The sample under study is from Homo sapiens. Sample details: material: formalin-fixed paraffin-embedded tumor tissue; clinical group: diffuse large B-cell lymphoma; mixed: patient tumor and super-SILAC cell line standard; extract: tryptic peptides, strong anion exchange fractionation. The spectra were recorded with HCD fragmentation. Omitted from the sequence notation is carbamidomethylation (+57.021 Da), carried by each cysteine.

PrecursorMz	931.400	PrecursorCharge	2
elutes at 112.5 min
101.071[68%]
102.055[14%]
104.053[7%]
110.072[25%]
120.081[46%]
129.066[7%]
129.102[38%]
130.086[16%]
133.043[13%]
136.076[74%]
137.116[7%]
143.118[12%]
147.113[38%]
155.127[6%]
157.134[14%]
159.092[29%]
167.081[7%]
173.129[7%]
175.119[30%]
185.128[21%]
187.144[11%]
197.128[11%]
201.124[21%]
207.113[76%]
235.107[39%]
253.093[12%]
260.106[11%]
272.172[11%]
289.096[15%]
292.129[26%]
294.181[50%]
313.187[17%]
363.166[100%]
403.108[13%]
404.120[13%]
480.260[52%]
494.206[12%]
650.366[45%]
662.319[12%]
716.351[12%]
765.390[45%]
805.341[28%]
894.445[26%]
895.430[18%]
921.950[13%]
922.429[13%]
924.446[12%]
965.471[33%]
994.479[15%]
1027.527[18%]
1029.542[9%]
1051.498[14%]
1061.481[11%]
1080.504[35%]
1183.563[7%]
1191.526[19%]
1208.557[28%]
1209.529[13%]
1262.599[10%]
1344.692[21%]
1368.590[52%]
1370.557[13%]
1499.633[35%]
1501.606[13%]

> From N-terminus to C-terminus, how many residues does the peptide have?
Length: 15 residues.

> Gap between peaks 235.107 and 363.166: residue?
The separation is 128.059, consistent with glutamine (Q) at residue mass 128.059.

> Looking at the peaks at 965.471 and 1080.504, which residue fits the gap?
The gap comes to 115.033. The residue that fits is aspartate (D), residue mass 115.027.

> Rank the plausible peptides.
AYQMCQDAEN[+0.9840]GIWFK
Conf.: near certain

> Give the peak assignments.
m/z 147.11: y1
m/z 294.18: y2
m/z 480.26: y3
m/z 650.37: y5
m/z 765.39: y6
m/z 965.47: y8
m/z 1080.50: y9
m/z 1208.56: y10
m/z 1368.59: y11
m/z 1499.63: y12
m/z 235.11: b2
m/z 363.17: b3
m/z 494.21: b4
m/z 129.10: y1-H2O
m/z 130.09: y1-NH3
m/z 1191.53: y10-NH3
m/z 805.34: y13-H2O++
m/z 207.11: a2
m/z 260.11: int. QM
m/z 289.10: int. CQ
m/z 292.13: int. YQ
m/z 101.07: immonium Q
m/z 102.06: immonium E
m/z 104.05: immonium M
m/z 120.08: immonium F
m/z 133.04: immonium C(cam)
m/z 136.08: immonium Y
m/z 159.09: immonium W

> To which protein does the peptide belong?
Complement receptor type 2 (CR2, P20023), residues 695 to 709.